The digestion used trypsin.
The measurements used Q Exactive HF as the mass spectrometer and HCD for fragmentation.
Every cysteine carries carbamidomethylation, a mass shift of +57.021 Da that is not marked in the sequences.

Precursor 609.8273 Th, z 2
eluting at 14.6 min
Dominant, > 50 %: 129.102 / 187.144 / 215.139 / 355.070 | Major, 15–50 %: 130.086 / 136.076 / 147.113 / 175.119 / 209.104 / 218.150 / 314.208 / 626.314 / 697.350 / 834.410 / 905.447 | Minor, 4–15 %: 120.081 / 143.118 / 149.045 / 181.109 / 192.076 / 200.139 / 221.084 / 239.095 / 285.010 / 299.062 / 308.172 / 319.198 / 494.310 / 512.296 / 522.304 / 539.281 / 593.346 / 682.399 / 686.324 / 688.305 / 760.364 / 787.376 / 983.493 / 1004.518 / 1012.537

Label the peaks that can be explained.
147.113 y1, 218.150 y2, 319.198 y3, 539.281 y5, 626.314 y6, 697.350 y7, 834.410 y8, 905.447 y9, 1004.518 y10, 215.139 b2, 314.208 b3, 522.304 b5, 593.346 b6, 129.102 y1-H2O, 130.086 y1-NH3, 200.139 y2-H2O, 983.493 b10-H2O, 187.144 a2, 494.310 a5, 181.109 int AH-CO, 209.104 int AH, 308.172 int VAH, 136.076 Imm-Y

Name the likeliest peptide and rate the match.
TLVAHASGYTAK
Confidence in the match: 0.99
Next best: none

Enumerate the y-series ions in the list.
y1, y2, y3, y5, y6, y7, y8, y9 and y10.